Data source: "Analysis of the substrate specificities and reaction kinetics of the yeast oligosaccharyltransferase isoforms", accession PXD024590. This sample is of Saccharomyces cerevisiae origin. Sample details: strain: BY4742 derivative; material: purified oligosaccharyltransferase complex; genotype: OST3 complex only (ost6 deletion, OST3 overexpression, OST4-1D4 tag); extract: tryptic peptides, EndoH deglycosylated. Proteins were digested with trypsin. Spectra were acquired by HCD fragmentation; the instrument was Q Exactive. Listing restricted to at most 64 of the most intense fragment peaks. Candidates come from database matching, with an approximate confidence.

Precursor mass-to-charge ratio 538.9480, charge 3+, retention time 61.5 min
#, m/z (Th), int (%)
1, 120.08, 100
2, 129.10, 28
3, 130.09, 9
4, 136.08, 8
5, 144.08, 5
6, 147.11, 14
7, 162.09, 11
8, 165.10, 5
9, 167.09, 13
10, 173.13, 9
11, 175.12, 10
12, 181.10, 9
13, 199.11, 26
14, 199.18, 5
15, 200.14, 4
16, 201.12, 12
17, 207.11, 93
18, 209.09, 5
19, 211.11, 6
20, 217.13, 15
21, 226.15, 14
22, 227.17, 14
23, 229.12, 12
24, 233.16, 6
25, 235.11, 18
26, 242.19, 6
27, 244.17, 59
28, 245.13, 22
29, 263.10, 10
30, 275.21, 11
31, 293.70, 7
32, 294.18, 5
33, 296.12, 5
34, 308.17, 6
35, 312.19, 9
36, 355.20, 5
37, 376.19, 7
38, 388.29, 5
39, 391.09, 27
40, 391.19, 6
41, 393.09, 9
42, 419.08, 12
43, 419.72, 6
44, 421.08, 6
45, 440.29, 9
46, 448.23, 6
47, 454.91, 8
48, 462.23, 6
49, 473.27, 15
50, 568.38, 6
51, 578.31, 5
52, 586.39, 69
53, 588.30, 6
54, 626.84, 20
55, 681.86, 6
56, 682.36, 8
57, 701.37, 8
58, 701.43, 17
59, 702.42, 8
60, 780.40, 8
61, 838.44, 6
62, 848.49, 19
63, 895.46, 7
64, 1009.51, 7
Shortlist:
#1 SFQPFIH[Carbamidomethyl]LDTQPK 0.70
Observed mass: 1613.822 Da
Annotation: 120.08: immonium F, 129.10: y1-H2O, 130.09: y1-NH3, 147.11: y1, 201.12: int. LD-CO, 207.11: a2, 217.13: int. PF-CO, 226.15: y2-H2O, 229.12: int. LD, 235.11: b2, 244.17: y2, 245.13: int. PF, 308.17: int. IH[Carbamidomethyl], 355.20: y3-NH3, 448.23: y7++, 473.27: y4, 578.31: y9++, 588.30: y5, 626.84: y10++, 681.86: y11-H2O++, 682.36: y11-NH3++, 701.37: y6, 780.40: int. PFIH[Carbamidomethyl]LD, 895.46: y7